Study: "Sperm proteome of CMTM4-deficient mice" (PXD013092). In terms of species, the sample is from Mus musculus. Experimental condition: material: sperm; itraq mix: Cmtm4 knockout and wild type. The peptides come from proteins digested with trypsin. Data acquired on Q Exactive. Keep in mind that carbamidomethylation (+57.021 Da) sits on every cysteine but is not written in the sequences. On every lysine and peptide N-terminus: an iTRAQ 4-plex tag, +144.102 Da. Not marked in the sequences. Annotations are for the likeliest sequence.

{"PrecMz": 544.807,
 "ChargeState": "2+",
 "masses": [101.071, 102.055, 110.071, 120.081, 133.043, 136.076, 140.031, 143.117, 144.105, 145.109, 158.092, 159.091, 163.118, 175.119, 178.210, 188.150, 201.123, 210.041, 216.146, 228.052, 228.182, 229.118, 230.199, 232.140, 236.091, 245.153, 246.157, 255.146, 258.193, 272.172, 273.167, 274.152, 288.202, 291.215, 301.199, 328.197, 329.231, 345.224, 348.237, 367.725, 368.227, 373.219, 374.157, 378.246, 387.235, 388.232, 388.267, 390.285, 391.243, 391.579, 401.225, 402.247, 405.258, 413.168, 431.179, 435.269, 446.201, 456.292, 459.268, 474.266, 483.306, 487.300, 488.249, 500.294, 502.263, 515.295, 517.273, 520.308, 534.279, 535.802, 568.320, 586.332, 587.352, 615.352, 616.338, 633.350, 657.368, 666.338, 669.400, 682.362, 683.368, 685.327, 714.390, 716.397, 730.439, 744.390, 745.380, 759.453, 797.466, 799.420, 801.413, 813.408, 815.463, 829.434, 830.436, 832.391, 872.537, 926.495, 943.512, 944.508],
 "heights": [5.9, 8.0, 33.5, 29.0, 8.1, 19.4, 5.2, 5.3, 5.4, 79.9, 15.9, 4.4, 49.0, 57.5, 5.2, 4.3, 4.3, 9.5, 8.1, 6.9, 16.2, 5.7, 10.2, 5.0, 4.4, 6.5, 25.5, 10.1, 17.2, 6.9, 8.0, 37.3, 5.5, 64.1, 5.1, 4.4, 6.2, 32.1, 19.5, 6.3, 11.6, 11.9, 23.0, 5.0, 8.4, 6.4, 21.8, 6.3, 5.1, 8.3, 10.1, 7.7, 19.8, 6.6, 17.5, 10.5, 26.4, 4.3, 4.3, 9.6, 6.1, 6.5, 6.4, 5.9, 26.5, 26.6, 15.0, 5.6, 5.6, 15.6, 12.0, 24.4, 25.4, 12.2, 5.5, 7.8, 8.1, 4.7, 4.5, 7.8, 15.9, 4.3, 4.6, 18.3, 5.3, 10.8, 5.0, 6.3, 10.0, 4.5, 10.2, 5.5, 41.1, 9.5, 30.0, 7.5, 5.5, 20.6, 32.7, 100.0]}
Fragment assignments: 102.055 -> E immonium | 145.109 -> tag ion | 158.092 -> y1-NH3 | 175.119 -> y1 | 246.157 -> a1 | 274.152 -> b1 | 288.202 -> y2 | 328.197 -> y3-NH3 | 345.224 -> y3 | 373.219 -> b2 | 474.266 -> y4 | 502.263 -> b3 | 535.802 -> parent-H2O++ | 587.352 -> y5 | 615.352 -> b4 | 716.397 -> y6 | 744.390 -> b5 | 801.413 -> b6 | 815.463 -> y7
Putative peptide: EVELEGIR (0.99)
Mods: only the fixed ones; Molecular formula: C44[13C]3H81N12[15N]O16; Bonds covered: 7 of 7; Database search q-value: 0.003; Source protein: Golgb1 protein (Golgb1, B2RWW2); Organism: Mus musculus; Order not fixed by the main ion series: none